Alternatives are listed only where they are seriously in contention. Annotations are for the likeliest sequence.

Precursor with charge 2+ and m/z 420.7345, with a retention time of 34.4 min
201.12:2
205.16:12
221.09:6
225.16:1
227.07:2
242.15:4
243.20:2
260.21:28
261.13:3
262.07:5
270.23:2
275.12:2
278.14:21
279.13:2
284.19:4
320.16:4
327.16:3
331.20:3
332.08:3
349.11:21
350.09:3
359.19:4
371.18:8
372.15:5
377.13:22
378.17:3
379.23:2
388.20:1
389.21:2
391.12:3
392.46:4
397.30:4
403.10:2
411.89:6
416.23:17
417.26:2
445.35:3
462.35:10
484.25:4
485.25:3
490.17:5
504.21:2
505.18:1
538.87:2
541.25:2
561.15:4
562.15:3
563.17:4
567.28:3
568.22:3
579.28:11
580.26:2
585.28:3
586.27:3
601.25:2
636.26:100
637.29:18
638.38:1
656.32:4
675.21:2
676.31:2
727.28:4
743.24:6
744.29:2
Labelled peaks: b2 (205.16), y2-H2O (242.15), y2 (260.21), b3 (262.07), y3 (359.19), y4 (416.23), y4 13C (417.26), b6-H2O (563.17), y5 (579.28), y5 13C (580.26), y6 (636.26), y6 13C (637.29)
Peptide call: GFGYGVIK (50%) or GFGYGVLK (50%)

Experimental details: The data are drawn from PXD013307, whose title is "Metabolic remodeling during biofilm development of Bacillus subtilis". Taxonomy: Bacillus subtilis subsp. subtilis NCIB 3610 = ATCC 6051 = DSM 10. Conditions of this sample: strain: NCIB 3610; material: pellicle biofilm cells; time: 28 h. enzyme=trypsin. The peptide ions were fragmented by HCD. The fragment scans are low resolution (about ±0.5 m/z).